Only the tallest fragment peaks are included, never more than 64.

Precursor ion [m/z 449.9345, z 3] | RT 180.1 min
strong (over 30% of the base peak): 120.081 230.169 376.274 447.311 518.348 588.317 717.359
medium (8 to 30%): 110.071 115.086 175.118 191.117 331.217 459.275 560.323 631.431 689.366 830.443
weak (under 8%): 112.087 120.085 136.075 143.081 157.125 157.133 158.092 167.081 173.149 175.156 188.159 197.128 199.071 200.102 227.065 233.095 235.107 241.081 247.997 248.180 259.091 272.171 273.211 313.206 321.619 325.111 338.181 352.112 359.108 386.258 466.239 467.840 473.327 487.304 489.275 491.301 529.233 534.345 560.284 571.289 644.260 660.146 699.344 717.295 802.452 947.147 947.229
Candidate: [+229.1629]-TQEELAAK[+229.1629] (prob. 0.99)
Error: +0.4 ppm; Backbone bonds with an ion: 7 of 7; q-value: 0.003; Organism: Chlamydomonas reinhardtii; Neutral mass: 1346.782 Da
Peak assignments: 115.086 [int. AA-CO], 143.081 [int. AA], 230.169 [intact tag], 241.081 [int. EE-H2O], 259.091 [int. EE], 331.217 [b1], 376.274 [y1], 447.311 [y2], 459.275 [b2], 518.348 [y3], 560.323 [a3], 571.289 [b3-NH3], 588.317 [b3], 631.431 [y4], 689.366 [a4], 699.344 [b4-H2O], 717.359 [b4], 802.452 [a5], 830.443 [b5]

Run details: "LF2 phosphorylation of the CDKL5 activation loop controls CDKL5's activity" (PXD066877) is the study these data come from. The sample was obtained from Chlamydomonas reinhardtii. Sample conditions: method: TMT 6-plex, Q Exactive Plus. Enzyme: trypsin. Fragmentation mode: HCD.